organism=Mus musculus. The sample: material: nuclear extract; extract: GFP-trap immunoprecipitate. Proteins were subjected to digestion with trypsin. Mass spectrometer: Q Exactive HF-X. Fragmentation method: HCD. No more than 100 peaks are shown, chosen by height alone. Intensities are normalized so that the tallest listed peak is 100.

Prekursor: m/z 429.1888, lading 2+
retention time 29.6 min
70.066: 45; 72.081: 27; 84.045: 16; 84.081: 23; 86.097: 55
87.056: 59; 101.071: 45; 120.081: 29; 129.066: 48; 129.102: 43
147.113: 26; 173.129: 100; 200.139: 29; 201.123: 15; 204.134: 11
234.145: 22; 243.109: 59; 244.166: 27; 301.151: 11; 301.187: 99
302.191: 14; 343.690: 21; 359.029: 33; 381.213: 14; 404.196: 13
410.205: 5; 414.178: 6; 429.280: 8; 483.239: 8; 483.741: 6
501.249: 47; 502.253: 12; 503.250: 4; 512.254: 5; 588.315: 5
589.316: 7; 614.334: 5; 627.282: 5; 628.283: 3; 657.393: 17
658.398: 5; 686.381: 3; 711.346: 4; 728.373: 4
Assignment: ETDMFSK (0.90)
Molecular formula: C36H56N8O14S
Precursor mass error: -0.7 ppm
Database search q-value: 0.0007
Organism: Mus musculus
Measured neutral mass: 856.363 Da
Stretches of unproven order: E1-T2
Fragment matches: y1 = 147.113, y2 = 234.145, y3 = 381.213, y4 = 512.254, y5 = 627.282, y1-H2O = 129.102, E-H2O immonium = 84.045, K-NH3 immonium = 84.081, F immonium = 120.081, y5 iso1 = 628.283